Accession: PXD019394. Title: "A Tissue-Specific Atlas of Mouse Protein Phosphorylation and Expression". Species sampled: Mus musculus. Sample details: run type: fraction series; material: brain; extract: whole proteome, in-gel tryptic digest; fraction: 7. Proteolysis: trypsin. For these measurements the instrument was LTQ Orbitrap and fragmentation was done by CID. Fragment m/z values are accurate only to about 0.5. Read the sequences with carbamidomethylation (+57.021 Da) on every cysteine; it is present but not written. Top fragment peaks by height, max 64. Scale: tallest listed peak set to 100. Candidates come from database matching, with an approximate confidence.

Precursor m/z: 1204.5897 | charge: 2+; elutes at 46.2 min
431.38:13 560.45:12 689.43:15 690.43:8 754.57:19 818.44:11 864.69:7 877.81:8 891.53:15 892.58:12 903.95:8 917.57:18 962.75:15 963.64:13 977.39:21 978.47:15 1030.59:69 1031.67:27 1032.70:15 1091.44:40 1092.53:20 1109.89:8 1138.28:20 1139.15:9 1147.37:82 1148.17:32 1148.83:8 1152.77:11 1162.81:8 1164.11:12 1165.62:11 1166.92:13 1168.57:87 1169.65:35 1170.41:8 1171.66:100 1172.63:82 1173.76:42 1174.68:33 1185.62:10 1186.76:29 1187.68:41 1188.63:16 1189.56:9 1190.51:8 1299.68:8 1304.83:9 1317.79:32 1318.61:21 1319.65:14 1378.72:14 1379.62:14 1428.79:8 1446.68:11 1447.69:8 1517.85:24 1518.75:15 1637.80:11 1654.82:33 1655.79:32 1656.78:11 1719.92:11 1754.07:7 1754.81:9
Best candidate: DLGAVAQVHAEN[+0.9840]GDIVEEEQKR
Assignment confidence: very likely
Modified residues: deamidation on N12
Elemental formula: C100H162N30O39
Calculated mass: 2407.1615 Da
Precursor mass error: +1.4 ppm
Share of listed intensity explained: 48%
Backbone bonds with an ion: 13 of 21
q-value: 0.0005
Peak labels:
431.38 y3
560.45 y4
689.43 y5
690.43 y5 13C
754.57 b8
818.44 y6
877.81 y15(2+)
891.53 b9
917.57 y7
962.75 b10
977.39 y17(2+)
1030.59 y8
1031.67 y8 13C
1091.44 b11
1092.53 b11 13C
1138.28 y21-18(2+)
1147.37 y21(2+)
1185.62 y10-17
1299.68 y11-18
1317.79 y11
1318.61 y11 13C
1378.72 b14
1379.62 b14 13C
1428.79 y12-18
1446.68 y12
1447.69 y12 13C
1517.85 y13
1518.75 y13 13C
1637.80 y14-17
1654.82 y14
1655.79 y14 13C
1719.92 b17
1754.07 y15